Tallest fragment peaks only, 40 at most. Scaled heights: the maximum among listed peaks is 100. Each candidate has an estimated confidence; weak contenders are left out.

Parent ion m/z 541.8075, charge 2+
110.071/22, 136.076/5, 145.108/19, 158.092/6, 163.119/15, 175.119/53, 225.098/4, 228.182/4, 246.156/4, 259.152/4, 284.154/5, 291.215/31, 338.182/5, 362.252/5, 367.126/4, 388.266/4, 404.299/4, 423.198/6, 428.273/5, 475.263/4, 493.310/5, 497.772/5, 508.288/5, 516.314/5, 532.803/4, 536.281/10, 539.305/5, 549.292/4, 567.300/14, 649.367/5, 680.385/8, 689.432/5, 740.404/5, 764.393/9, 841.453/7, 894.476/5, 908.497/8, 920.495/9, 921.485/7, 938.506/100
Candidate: [iTRAQ4plex]-PTSHLIDR [high, 99%]
Modifications: an iTRAQ 4-plex tag on the N-terminus
Error: +0.2 ppm
Explained intensity: 39%
Cleavages seen: 5 of 7
Species: Mus musculus
What each peak is:
| m/z | ion |
|---|---|
| 110.07 | Imm-H |
| 145.11 | tag ion |
| 158.09 | y1-NH3 |
| 175.12 | y1 |
| 284.15 | b4++ |
| 338.18 | int SHL |
| 516.31 | y4 |
| 532.80 | precursor-H2O++ |
| 539.31 | a4 |
| 549.29 | b4-H2O |
| 567.30 | b4 |
| 680.39 | b5 |
| 740.40 | y6 |
| 841.45 | y7 |
| 908.50 | b7 |

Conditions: This sample is of Mus musculus origin. Experimental condition: material: sperm; itraq mix: Cmtm4 knockout and wild type. The digestion used trypsin. Data were collected on Q Exactive.